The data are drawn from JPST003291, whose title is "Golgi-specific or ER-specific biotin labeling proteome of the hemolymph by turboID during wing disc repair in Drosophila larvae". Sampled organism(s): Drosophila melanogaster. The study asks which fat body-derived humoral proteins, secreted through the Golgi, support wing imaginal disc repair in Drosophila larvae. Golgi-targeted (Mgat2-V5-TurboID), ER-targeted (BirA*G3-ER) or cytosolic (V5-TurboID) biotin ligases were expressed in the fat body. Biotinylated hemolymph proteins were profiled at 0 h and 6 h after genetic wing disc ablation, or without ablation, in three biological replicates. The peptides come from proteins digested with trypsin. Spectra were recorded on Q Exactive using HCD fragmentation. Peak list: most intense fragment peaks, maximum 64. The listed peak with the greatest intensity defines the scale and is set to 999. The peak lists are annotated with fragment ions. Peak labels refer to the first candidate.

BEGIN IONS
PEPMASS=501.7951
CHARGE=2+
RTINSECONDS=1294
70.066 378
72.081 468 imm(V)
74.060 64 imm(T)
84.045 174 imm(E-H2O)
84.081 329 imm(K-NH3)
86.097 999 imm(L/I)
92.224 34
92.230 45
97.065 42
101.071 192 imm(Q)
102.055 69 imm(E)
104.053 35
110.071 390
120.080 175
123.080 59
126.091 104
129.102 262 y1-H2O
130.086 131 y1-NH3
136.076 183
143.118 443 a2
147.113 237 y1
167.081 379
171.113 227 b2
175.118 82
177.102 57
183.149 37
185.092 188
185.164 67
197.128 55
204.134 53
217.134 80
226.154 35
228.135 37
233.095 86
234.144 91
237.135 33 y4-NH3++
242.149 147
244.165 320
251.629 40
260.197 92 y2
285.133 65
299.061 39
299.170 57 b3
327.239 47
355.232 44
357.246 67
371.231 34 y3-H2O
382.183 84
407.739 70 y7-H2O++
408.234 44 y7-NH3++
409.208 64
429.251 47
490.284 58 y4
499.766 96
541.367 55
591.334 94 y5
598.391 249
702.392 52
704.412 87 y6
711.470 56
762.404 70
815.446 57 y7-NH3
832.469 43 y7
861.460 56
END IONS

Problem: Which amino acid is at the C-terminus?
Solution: Residue: lysine (K).

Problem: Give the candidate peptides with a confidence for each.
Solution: AVQLTTELK
Reliability: 99%
Not ruled out: none in contention

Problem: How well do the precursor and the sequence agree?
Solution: -0.1 ppm, based on a calculated m/z of 501.7951.